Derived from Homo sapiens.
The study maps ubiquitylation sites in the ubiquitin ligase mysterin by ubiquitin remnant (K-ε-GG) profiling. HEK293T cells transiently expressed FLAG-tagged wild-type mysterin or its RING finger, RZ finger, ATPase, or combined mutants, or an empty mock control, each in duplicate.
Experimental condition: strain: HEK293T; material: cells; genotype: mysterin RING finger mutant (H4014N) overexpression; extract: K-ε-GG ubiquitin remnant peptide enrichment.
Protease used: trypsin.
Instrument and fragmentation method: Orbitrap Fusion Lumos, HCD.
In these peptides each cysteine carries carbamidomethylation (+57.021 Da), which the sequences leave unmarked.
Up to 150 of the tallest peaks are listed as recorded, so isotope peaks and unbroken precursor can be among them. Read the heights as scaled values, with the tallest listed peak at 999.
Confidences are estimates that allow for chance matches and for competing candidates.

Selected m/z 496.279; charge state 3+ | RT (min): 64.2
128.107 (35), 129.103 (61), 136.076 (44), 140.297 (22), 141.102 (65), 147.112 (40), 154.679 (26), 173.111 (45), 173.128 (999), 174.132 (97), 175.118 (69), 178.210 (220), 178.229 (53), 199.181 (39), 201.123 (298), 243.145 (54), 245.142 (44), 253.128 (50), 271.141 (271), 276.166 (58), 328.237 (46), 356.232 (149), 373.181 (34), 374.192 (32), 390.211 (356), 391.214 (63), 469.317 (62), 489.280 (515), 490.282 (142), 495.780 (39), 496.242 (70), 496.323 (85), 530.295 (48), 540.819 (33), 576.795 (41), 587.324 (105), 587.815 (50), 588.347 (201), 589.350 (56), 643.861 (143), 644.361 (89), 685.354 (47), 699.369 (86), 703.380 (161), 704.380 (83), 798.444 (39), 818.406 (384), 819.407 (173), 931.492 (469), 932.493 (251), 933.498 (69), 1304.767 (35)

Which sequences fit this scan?
SILK(gg)IDDVVNTR
How sure: very high
Also possible: n/a

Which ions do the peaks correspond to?
* 173.128 = a2
* 174.132 = a2 M+1
* 175.118 = y1
* 201.123 = b2
* 245.142 = y4²⁺
* 276.166 = y2
* 328.237 = int LK(gg)-CO
* 356.232 = int LK(gg)
* 373.181 = y3-NH3
* 390.211 = y3
* 391.214 = y3 M+1
* 469.317 = int ILK(gg)
* 489.280 = y4
* 490.282 = y4 M+1
* 587.324 = y9²⁺
* 588.347 = y5
* 589.350 = y5 M+1
* 643.861 = y10²⁺
* 644.361 = y10²⁺ M+1
* 685.354 = y6-H2O
* 703.380 = y6
* 704.380 = y6 M+1
* 818.406 = y7
* 819.407 = y7 M+1
* 931.492 = y8
* 932.493 = y8 M+1
* 933.498 = y8 M+2

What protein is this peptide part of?
T-complex protein 1 subunit delta (CCT4, P50991), residues 528 to 539.